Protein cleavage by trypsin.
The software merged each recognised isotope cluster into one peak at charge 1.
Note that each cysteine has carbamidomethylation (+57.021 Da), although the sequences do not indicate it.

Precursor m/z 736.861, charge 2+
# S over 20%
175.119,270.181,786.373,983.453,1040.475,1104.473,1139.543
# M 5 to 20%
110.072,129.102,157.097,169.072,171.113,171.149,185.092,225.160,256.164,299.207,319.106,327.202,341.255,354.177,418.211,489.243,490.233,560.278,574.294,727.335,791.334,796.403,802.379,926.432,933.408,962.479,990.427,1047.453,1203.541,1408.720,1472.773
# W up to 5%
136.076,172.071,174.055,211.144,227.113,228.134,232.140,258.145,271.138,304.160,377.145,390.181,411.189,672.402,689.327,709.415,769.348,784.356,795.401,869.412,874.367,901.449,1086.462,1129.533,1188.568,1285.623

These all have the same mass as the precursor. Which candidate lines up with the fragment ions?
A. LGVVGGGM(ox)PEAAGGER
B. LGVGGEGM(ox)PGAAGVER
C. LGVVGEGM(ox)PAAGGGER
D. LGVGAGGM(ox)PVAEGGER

A

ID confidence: 0.99
Fragment annotation: y8 (786.373), y12-CH4SO (1040.475), b3 (270.181), y12 (1104.473), y13-CH4SO (1139.543), y11-CH4SO (983.453), y1 (175.119), y6 (560.278), b2 (171.113), y13 (1203.541), internal GV (157.097), y10-CH4SO (926.432), internal GGGM(ox) (319.106), y11 (1047.453), y5 (489.243), internal GV-CO (129.102), y9 (933.408), internal GVV (256.164), y10 (990.427), y9-CH4SO (869.412), y7 (689.327), y8-NH3 (769.348), y12-H2O (1086.462), y2 (304.160), internal VGGG (271.138), internal GGG (172.071)